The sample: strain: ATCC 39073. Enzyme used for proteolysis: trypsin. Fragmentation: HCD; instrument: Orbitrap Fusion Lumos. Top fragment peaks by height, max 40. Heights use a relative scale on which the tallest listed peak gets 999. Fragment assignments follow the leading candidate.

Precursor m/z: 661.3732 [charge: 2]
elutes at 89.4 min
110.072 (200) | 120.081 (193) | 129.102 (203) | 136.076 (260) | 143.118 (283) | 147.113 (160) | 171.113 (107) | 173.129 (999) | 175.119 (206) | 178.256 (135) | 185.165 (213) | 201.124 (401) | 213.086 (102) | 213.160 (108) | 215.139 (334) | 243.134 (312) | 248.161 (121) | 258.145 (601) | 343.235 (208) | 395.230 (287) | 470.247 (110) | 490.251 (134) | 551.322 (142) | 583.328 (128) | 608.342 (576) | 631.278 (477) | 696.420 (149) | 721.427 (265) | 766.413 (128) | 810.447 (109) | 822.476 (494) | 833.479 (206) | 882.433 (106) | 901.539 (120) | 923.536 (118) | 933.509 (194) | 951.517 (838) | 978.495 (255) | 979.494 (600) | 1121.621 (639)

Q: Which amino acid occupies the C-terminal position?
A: Lysine, written K.

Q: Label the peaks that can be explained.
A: y1 +K at 147.113 | y2 +T at 248.161 | y3 +F at 395.230 | y5 +GV at 551.322 | y6 +G at 608.342 | y7 +L at 721.427 | y8 +T at 822.476 | y9 +E at 951.517 | y11 +GI at 1121.621 | b2 +SL at 201.124 | b3 +G at 258.145 | y1-H2O at 129.102 | y9-H2O at 933.509 | a2 at 173.129 | internal LG-CO at 143.118 | internal LG at 171.113 | internal TL at 215.139 | internal IE at 243.134 | imm F at 120.081

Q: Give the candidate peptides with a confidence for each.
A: SLGIETLGGVFTK
How sure: 0.99

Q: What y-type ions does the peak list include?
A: y1, y2, y3, y5, y6, y7, y8, y9 and y11.

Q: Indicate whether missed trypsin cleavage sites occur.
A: No missed sites.

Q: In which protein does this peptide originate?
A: Chaperone protein DnaK (dnaK, Q2RKX4), residues 369 to 381 (not unique: other genes encoding it, 1).

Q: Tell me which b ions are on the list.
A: b2 and b3.